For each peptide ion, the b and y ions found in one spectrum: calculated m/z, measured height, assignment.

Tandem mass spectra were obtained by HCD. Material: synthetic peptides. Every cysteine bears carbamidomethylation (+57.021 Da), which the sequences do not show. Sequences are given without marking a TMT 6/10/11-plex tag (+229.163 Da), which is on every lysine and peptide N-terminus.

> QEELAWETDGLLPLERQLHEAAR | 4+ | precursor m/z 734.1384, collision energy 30
616.314	20	b3
660.363	60	y11 2+
716.905	27	y12 2+
729.398	40	b4
773.447	7	y13 2+
800.435	100	b5
801.957	60	y14 2+
859.471	40	y15 2+
909.995	73	y16 2+
974.516	40	y17 2+
986.514	27	b6
1067.556	13	y18 2+
1115.557	13	b7

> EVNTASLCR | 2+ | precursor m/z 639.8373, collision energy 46
175.119	84	y1
335.150	19	y2
354.179	1	y6 2+
359.213	100	b1
448.234	10	y3
458.281	43	b2
535.266	12	y4
572.324	67	b3
606.303	15	y5
673.372	57	b4
707.350	10	y6
744.409	36	b5
821.393	12	y7
831.441	27	b6
920.462	20	y8
944.525	1	b7

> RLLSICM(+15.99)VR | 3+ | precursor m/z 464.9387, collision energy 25
175.119	69	y1
193.639	18	b1 2+
250.181	11	b2 2+
274.187	14	y2
291.130	10	y4 2+
306.723	11	b3 2+
347.672	12	y5 2+
350.239	28	b4 2+
391.188	6	y6 2+
406.781	15	b5 2+
421.223	16	y3
486.797	45	b6 2+
560.314	100	b7 2+
581.253	72	y4
609.849	70	b8 2+
694.337	28	y5
781.370	29	y6
894.454	7	y7

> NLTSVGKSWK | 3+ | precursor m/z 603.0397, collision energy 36
344.213	91	b1
376.276	73	y1
457.297	50	b2
503.826	12	y4 2+
532.337	51	y5 2+
558.345	35	b3
562.355	42	y2
579.866	44	b7 2+
581.871	19	y6 2+
623.382	33	b8 2+
625.387	47	y7 2+
645.377	31	b4
649.387	58	y3
675.911	100	y8 2+
716.422	31	b9 2+
732.453	70	y9 2+
744.445	23	b5
801.467	13	b6
1063.666	27	y5
1162.735	5	y6
1249.767	7	y7

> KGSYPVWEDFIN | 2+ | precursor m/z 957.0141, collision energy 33
133.061	3	y1
246.145	5	y2
545.837	26	b6 2+
587.428	4	b1
638.876	11	b7 2+
703.398	13	b8 2+
731.482	4	b3
760.911	100	b9 2+
834.445	21	b10 2+
890.987	3	b11 2+
894.545	11	b4
1090.666	8	b6
1276.745	2	b7
1405.788	1	b8
1520.815	2	b9

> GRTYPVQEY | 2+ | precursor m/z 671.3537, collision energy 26
182.081	11	y1
311.124	4	y2
354.206	3	b4 2+
402.732	4	b5 2+
439.182	6	y3
443.293	2	b2
452.266	10	b6 2+
516.295	51	b7 2+
544.340	3	b3
580.817	100	b8 2+
635.304	13	y5
707.404	12	b4
798.367	7	y6
903.525	20	b6
1031.583	17	b7
1160.626	4	b8

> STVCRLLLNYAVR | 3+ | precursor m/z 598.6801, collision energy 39
175.119	100	y1
274.187	7	y2
317.202	7	b1
345.224	7	y3
417.229	29	b5 2+
418.250	18	b2
473.771	4	b6 2+
508.288	14	y4
517.318	43	b3
530.313	18	b7 2+
586.855	18	b8 2+
622.331	32	y5
639.361	4	y10 2+
643.876	82	b9 2+
688.895	4	y11 2+
725.408	46	b10 2+
735.415	36	y6
739.419	7	y12 2+
760.926	50	b11 2+
810.461	25	b12 2+
848.499	25	y7
961.583	18	y8

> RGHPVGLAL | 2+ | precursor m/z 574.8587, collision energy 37
132.102	5	y1
203.139	11	y2
339.206	23	b4 2+
386.271	5	b1
388.740	38	b5 2+
417.251	100	b6 2+
443.293	5	b2
473.793	77	b7 2+
509.311	41	b8 2+
569.366	7	y6
580.352	29	b3
776.473	2	b5
833.494	9	b6
946.578	3	b7

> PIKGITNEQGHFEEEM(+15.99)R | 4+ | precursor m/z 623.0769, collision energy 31
175.119	19	y1
322.154	19	y2
399.286	5	b3 2+
451.197	10	y3
484.339	19	b5 2+
497.208	24	y7 2+
525.719	10	y8 2+
534.863	10	b6 2+
545.319	57	b11 3+
580.240	10	y4
589.748	10	y9 2+
591.884	29	b7 2+
594.342	24	b12 3+
637.356	33	b13 3+
656.405	62	b8 2+
680.370	24	b14 3+
709.282	29	y5
720.435	48	b9 2+
723.384	52	b15 3+
748.945	100	b10 2+
772.396	14	b16 3+
817.475	10	b11 2+
856.351	52	y6
993.409	5	y7
1050.431	10	y8

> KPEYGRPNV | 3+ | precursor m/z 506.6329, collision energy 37
118.086	3	y1
232.129	6	y2
294.218	100	b1 2+
329.182	24	y3
342.744	4	b2 2+
407.265	45	b3 2+
466.235	7	y8 2+
485.283	3	y4
488.797	22	b4 2+
517.308	27	b5 2+
542.305	8	y5
587.428	12	b1
643.885	3	b7 2+
705.368	22	y6
834.410	8	y7
931.463	67	y8

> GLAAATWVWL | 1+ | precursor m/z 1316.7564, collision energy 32
287.192	16	b1
400.276	32	b2
471.313	51	b3
542.350	69	b4
613.387	68	b5
714.435	100	b6
900.514	54	b7
999.582	48	b8

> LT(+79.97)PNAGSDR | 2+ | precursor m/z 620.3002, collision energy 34
175.119	33	y1
290.146	1	y2
343.254	13	b1
377.178	1	y3
434.199	3	y4
505.237	6	y5
524.268	15	b2
619.279	2	y6
621.321	1	b3
716.332	100	y7
735.364	2	b4
806.401	1	b5
1065.482	4	b8

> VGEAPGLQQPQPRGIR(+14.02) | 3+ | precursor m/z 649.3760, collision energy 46
189.135	94	y1
306.701	9	y5 2+
329.239	38	b1
359.240	20	y3
386.260	24	b2
419.256	15	y7 2+
483.286	2	y8 2+
515.303	100	b3
547.315	4	y9 2+
586.340	81	b4
603.857	1	y10 2+
612.394	5	y5
632.368	5	y11 2+
680.894	9	y12 2+
683.393	7	b5
716.413	5	y13 2+
740.414	58	b6
794.444	1	b13 2+
809.445	3	y15 2+
837.505	6	y7
853.498	12	b7
965.564	2	y8
981.557	4	b8
1093.623	2	y9
1109.615	1	b9
1263.728	1	y11
1360.781	2	y12